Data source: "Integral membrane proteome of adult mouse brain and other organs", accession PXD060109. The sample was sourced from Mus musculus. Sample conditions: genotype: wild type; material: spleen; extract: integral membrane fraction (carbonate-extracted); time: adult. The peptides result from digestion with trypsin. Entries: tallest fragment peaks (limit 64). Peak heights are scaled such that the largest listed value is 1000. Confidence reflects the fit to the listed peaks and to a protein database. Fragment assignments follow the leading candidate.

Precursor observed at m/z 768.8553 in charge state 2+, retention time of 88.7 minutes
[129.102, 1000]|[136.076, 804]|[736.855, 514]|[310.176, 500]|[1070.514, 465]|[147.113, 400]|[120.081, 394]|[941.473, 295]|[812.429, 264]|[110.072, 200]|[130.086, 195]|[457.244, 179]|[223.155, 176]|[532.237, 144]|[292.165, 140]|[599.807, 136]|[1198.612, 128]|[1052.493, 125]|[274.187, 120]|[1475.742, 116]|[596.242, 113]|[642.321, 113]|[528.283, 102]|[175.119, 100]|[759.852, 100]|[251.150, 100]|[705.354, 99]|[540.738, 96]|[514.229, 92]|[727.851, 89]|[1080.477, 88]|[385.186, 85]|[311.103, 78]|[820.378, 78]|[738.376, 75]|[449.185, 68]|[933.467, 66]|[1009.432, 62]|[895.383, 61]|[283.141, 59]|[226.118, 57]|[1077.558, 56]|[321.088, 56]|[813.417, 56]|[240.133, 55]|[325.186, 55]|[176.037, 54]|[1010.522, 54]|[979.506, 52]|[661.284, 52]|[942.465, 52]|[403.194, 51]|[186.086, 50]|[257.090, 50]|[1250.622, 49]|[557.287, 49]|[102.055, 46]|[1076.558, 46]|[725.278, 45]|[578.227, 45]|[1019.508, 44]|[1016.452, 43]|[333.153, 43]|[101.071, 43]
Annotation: {"147.113": "y1 +K", "310.176": "y2 +Y", "457.244": "y3 +F", "528.283": "y4 +A", "642.321": "y5 +N", "812.429": "y7 +GL", "941.473": "y8 +E", "1070.514": "y9 +E", "1198.612": "y10 +K", "599.807": "y10^2", "176.037": "b1 +[Formyl]-M[Oxidation]", "596.242": "b4 +YKE", "725.278": "b5 +E", "895.383": "b7 +GL", "1009.432": "b8 +N", "1080.477": "b9 +A", "540.738": "b9^2", "129.102": "y1-18", "130.086": "y1-17", "292.165": "y2-18", "738.376": "y6-17", "1052.493": "y9-18", "321.088": "b2-18", "403.194": "b3-64", "449.185": "b3-18", "532.237": "b4-64", "578.227": "b4-18", "661.284": "b5-64", "311.103": "a2", "736.855": "p-64^2", "759.852": "p-18^2", "186.086": "internal NA", "333.153": "internal NAF", "102.055": "imm E", "120.081": "imm F", "136.076": "imm Y"}
Putative peptide: [Formyl]-M[Oxidation]YKEEGLNAFYK
Confidence in the match: 0.85
Alternative assignments: something else (prob. 0.15)
Modifications: formylation on the N-terminus and oxidation on M1
Bond coverage: 10 of 11
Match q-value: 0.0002
Taxon: Mus musculus
Order taken from the database: G6-L7